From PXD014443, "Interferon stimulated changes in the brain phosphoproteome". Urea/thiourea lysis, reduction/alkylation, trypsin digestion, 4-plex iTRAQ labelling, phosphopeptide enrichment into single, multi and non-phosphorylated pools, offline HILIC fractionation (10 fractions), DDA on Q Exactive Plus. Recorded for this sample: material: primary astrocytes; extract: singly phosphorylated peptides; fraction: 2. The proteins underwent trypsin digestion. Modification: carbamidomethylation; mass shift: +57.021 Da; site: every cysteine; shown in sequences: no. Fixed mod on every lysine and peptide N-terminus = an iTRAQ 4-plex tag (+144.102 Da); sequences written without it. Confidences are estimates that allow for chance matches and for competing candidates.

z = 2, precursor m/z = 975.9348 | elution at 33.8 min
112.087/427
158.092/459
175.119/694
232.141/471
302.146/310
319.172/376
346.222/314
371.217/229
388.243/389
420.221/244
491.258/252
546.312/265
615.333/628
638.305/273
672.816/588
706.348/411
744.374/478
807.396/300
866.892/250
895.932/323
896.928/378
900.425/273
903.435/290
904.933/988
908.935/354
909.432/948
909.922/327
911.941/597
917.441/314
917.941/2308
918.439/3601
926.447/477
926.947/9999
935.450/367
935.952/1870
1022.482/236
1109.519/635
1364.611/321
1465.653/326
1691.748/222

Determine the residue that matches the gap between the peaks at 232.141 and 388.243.
The spacing comes out at 156.102. That corresponds to arginine (R), residue mass 156.101.

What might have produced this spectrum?
SRTGS(ph)ESSQTGASATSGR
Estimated confidence: very strong, 98%

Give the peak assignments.
112.09 immonium R-NH3; 158.09 y1-NH3; 175.12 y1; 232.14 b1; 302.15 y3-NH3; 319.17 y3; 371.22 b2-NH3; 388.24 b2; 420.22 y4; 491.26 y5; 546.31 b4; 615.33 b5-H3PO4; 638.31 b12-H3PO4++; 706.35 y8; 744.37 b6-H3PO4; 807.40 y9; 917.44 y10-H2O; 918.44 b8-H3PO4; 926.95 parent-H3PO4++; 935.45 y10; 1022.48 y11; 1109.52 y12; 1364.61 y15-H3PO4; 1465.65 y16-H3PO4